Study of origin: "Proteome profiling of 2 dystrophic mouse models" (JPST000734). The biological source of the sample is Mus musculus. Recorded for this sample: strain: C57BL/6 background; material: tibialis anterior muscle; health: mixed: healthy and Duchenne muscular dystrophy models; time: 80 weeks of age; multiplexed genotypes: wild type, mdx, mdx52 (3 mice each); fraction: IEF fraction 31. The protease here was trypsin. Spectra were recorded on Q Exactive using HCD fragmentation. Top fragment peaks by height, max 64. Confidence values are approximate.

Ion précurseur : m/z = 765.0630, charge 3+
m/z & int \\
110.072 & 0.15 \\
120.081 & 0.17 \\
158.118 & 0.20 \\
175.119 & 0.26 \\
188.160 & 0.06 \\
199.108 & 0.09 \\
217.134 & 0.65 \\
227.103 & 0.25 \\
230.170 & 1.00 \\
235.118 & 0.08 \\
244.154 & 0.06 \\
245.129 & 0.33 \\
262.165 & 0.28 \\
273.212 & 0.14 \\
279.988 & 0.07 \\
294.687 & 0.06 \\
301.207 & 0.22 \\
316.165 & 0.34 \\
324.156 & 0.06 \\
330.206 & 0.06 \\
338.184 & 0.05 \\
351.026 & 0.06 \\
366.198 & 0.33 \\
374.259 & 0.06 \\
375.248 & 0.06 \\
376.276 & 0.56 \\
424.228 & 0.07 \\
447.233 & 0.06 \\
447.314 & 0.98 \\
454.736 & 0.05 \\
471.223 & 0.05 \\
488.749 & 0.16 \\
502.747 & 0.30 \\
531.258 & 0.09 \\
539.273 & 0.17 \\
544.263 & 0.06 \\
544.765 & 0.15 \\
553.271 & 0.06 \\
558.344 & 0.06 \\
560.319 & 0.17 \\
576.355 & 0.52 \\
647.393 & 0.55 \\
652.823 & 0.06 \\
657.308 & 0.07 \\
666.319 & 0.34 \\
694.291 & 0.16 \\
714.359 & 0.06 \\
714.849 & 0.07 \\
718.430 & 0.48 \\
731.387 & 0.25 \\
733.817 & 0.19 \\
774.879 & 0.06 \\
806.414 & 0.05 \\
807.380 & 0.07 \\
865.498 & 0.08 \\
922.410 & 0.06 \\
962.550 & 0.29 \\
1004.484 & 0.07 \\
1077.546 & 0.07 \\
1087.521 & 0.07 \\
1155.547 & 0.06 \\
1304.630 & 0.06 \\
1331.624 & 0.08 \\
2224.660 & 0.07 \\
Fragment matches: 376.276 y(1) +K[+229.1629] | 447.314 y(2) +A | 576.355 y(3) +E | 647.393 y(4) +A | 718.430 y(5) +A | 865.498 y(6) +F | 962.550 y(7) +P | 731.387 b(4) | 366.198 b(4)^2 | 1004.484 b(7) +GSE | 502.747 b(7)^2 | 553.271 b(8)^2 +T | 1331.624 b(10) +PE | 666.319 b(10)^2 | 714.849 b(11)^2 +P | 558.344 y(3)-H2O | 714.359 b(4)-NH3 | 1087.521 b(8)-H2O | 544.263 b(8)-H2O^2 | 657.308 b(10)-H2O^2 | 199.108 int TP | 217.134 int PF-CO | 227.103 int PE | 245.129 int PF | 316.165 int PFA | 324.156 int PEP | 471.223 int PEPF | 120.081 Imm-F | 230.170 tag ion
Candidate peptides:
1. [+229.1629]-RETDGSETPEPFAAEAK[+229.1629] 99%
Modified residues: a TMT 6/10/11-plex tag on the N-terminus and a TMT 6/10/11-plex tag on K17 | Chemical formula: C93[13C]8H159N23[15N]2O35 | Source protein: Staphylococcal nuclease domain-containing protein 1 (Snd1, Q78PY7) | Protein positions: 233-249 | Taxon: Mus musculus | Precursor neutral mass: 2292.167 Da | Residues the ladder does not order: R1-D4, G5-E7, P9-E10